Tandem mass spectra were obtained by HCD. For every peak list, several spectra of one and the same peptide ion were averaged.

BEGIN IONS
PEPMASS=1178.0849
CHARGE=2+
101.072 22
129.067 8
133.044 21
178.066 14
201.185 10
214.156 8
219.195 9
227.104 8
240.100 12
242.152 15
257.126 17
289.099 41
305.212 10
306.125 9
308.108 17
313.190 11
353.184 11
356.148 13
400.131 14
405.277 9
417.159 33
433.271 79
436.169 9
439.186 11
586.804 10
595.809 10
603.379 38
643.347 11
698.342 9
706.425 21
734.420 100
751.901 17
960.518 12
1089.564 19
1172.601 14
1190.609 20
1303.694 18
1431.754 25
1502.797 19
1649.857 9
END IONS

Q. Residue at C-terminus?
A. Serine, written S.

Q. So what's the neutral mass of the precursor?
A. That works out to 2354.155 Da: (m/z − 1.00728) × 2.

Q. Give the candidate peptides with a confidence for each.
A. (itraq8)-QIGMPEETLQAFC(cam)QQLAS (0.99)

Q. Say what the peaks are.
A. b1 +(itraq8)-Q at 433.271; b3 +IG at 603.379; b4 +M at 734.420; b6 +PE at 960.518; b7 +E at 1089.564; b8 +T at 1190.609; b9 +L at 1303.694; b10 +Q at 1431.754; b11 +A at 1502.797; b12 +F at 1649.857; b8-18 at 1172.601; a1 at 405.277; a4 at 706.425; LQ-28 internal at 214.156; PE internal at 227.104; LQ internal at 242.152; QQ internal at 257.126; C(cam)Q internal at 289.099; FC(cam) internal at 308.108; LQA internal at 313.190; PEE internal at 356.148; C(cam)QQ internal at 417.159; FC(cam)Q internal at 436.169; PEETLQ internal at 698.342; immonium Q at 101.072; immonium C(cam) at 133.044; cleaved tag at 305.212

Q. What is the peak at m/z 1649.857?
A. m/z 1649.857 is identified as b12, representing the first 12 residues (QIGMPEETLQAF), charge 1+.

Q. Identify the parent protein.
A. Hydroxycarboxylate dehydrogenase B (hcxB, P30178), residues 344 to 361.

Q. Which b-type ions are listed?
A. b1, b3, b4, b6, b7, b8, b9, b10, b11 and b12.